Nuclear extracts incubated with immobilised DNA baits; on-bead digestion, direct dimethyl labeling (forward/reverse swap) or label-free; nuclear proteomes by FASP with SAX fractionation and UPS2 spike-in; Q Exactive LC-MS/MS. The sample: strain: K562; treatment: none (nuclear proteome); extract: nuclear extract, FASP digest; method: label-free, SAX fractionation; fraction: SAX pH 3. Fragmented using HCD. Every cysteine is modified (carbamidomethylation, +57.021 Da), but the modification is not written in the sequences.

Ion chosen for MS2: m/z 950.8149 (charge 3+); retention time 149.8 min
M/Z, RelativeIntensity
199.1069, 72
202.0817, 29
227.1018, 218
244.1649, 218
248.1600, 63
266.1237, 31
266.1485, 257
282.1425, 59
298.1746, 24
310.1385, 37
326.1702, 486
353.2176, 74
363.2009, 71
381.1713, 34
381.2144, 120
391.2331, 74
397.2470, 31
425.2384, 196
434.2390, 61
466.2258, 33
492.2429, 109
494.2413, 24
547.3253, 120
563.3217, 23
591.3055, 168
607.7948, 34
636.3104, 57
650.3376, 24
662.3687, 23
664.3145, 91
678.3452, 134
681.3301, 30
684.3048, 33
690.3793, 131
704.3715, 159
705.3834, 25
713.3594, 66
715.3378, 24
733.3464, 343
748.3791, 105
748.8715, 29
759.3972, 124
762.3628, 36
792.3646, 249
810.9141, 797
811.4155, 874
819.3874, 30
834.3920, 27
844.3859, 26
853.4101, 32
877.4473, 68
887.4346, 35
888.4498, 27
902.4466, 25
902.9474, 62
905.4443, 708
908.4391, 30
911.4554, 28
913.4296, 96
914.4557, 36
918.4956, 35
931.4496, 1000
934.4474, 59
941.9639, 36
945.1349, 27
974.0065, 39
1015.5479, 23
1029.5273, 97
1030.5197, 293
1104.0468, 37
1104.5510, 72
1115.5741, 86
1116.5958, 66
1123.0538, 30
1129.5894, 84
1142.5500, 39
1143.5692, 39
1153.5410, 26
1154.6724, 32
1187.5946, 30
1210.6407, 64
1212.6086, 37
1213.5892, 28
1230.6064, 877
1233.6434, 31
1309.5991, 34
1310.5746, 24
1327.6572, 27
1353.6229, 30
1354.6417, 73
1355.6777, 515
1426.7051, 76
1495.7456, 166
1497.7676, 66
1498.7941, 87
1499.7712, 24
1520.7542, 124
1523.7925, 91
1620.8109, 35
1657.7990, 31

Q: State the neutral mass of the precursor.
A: (m/z − 1.00728) × 3 = 2849.423 Da.

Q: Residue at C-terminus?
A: That is lysine (K).

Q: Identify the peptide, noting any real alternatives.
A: SNPLDHQIPLDPPAPEVVPTPSDWTK
Posterior probability: 99%
Alternative assignments: none found

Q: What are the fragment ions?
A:
931.45  y8
1230.61  b11
811.42  y15++ iso1
810.91  y15++
905.44  b8
1355.68  y12
326.17  int(PLD)
733.35  y6
1030.52  y9
266.15  int(PPA)
792.36  b7
227.10  int(PE)
425.24  int(PEVV)
1495.75  b14
704.37  int(PLDHQI)
678.35  y12++
492.24  int(PPAPE)
748.38  b14++
913.43  y8-H2O
1523.79  y14
1115.57  b10
1129.59  y10
1426.71  y13
199.11  int(PT)
363.20  int(PPAP)
877.45  a8
248.16  y2
434.24  y3
1212.61  b11-H2O
310.14  y5-NH3++
1620.81  y15
887.43  b8-H2O
466.23  y8++
266.12  int(HQ)
202.08  b2
1213.59  b11-NH3
1327.66  b12
834.39  y7
945.13  parent-NH3+++
902.45  b17-NH3++
715.34  y6-H2O
298.17  int(VPT)

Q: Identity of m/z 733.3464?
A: m/z 733.3464 represents y6, namely the last 6 residues (PSDWTK), charge 1+.

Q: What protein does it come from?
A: Zinc finger protein 629 (ZNF629, Q9UEG4), residues 83 to 108.